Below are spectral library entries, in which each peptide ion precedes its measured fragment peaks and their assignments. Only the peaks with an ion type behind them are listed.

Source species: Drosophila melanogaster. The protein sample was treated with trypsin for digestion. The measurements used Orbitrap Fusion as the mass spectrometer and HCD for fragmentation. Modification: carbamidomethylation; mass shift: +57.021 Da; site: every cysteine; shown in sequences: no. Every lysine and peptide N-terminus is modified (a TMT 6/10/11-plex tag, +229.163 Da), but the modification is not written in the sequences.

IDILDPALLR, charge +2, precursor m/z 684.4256
(158.092 390) "y1-NH3"
(169.097 1098) "internal-PA"
(175.119 2603) "y1"
(199.180 230) "internal-IL-CO"
(201.123 209) "internal-DI-CO"
(227.175 189) "internal-IL"
(229.118 243) "internal-DI"
(230.170 2416) "intact tag"
(271.176 640) "y2-NH3"
(282.181 1154) "internal-PAL"
(315.259 733) "a1"
(343.254 518) "b1"
(384.260 272) "y3-NH3"
(395.264 274) "internal-PALL"
(458.281 2627) "b2"
(472.325 239) "y4"
(543.370 280) "a3"
(552.349 955) "y5-NH3"
(569.376 10000) "y5"
(571.365 1178) "b3"
(799.476 4932) "b5"
(910.573 473) "y8"
(939.569 211) "a7"
(967.563 633) "b7"
(1025.597 361) "y9"
(1080.652 284) "b8"
Assignment confidence: 0.99

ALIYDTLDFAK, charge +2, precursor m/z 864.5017
(120.081 553) "immonium F"
(136.076 446) "immonium Y"
(230.170 9457) "intact tag"
(273.212 2598) "a1"
(301.207 7777) "b1"
(330.165 349) "internal-DTL"
(376.275 4721) "y1"
(386.296 2447) "a2"
(414.291 10000) "b2"
(447.312 2832) "y2"
(499.380 1593) "a3"
(527.375 6164) "b3"
(594.381 6895) "y3"
(690.437 1725) "b4"
(709.407 2353) "y4"
(805.465 6096) "b5"
(822.492 1309) "y5"
(855.496 380) "parent-H2O(2+)"
(878.517 470) "a6"
(888.501 437) "b6-H2O"
(906.513 2055) "b6"
(923.539 3020) "y6"
(1019.595 672) "b7"
(1038.567 1989) "y7"
(1134.623 4190) "b8"
(1201.628 3150) "y8"
(1281.694 804) "b9"
(1314.713 1289) "y9"
(1352.728 726) "b10"
(1427.794 962) "y10"
Assignment confidence: 0.99

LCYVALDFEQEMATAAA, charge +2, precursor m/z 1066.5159
(120.081 10000) "immonium F"
(173.092 1475) "internal-AT"
(230.170 5249) "intact tag"
(235.107 1613) "internal-DF-CO"
(240.097 2700) "internal-EQ-H2O"
(258.108 3934) "internal-EQ"
(263.102 1816) "internal-DF"
(277.118 2513) "internal-FE"
(300.155 1981) "internal-ALD"
(343.254 1751) "b1"
(503.283 1317) "b2"
(666.347 4214) "b3"
(765.416 6517) "b4"
(836.453 8816) "b5"
(949.536 3290) "b6"
(950.540 3853) "b6 M+1"
(1064.563 8685) "b7"
(1211.630 2023) "b8"
(1212.633 2139) "b8 M+1"
(1340.670 1777) "b9"
Assignment confidence: 0.99

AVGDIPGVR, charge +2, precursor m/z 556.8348
(112.087 384) "immonium R-NH3"
(155.081 1494) "internal-PG"
(158.092 856) "y1-NH3"
(175.119 3716) "y1"
(230.169 2656) "intact tag"
(254.149 1078) "internal-PGV"
(257.160 395) "y2-NH3"
(271.176 509) "y5(2+)"
(272.123 477) "internal-VGD"
(273.211 1041) "a1"
(301.206 1998) "b1"
(314.181 466) "y3-NH3"
(372.280 398) "a2"
(400.275 790) "b2"
(411.234 3630) "y4-NH3"
(428.261 2129) "y4"
(457.296 506) "b3"
(524.318 551) "y5-NH3"
(541.345 7949) "y5"
(572.323 10000) "b4"
(657.413 453) "a5"
(685.407 2507) "b5"
(713.393 660) "y7"
(812.461 975) "y8"
(839.481 1227) "b7"
Assignment confidence: 0.99